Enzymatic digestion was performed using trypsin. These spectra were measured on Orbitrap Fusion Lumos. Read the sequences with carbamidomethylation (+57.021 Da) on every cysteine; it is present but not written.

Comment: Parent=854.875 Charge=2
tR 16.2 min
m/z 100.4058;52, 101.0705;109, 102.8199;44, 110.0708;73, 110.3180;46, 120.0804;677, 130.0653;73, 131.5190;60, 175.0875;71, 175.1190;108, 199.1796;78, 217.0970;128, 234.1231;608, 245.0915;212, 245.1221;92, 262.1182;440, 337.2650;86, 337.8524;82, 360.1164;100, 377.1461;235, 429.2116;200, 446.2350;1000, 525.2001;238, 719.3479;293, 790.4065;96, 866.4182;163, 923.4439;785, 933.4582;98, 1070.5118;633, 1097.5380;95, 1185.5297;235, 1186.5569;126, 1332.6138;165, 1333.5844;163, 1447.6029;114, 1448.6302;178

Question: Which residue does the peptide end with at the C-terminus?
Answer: It is arginine (R).

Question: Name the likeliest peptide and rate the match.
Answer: NFDFDFGFCIPSSR (near certain, 99%)

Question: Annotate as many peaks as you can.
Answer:
y4 446.2350
y8 923.4439
imm. F 120.0804
y9 1070.5118
a2 234.1231
b2 262.1182
y6 719.3479
int. FDFD 525.2001
b3 377.1461
y10 1185.5297
b2-NH3 245.0915
y4-NH3 429.2116
y11 1332.6138
y7 866.4182
b12 1447.6029
y1 175.1190
b3-NH3 360.1164
y2-NH3 245.1221

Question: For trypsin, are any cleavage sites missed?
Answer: No missed cleavages.

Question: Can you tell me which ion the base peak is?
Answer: m/z 446.2350 is due to y4, that is, the last 4 residues (PSSR), charge 1+.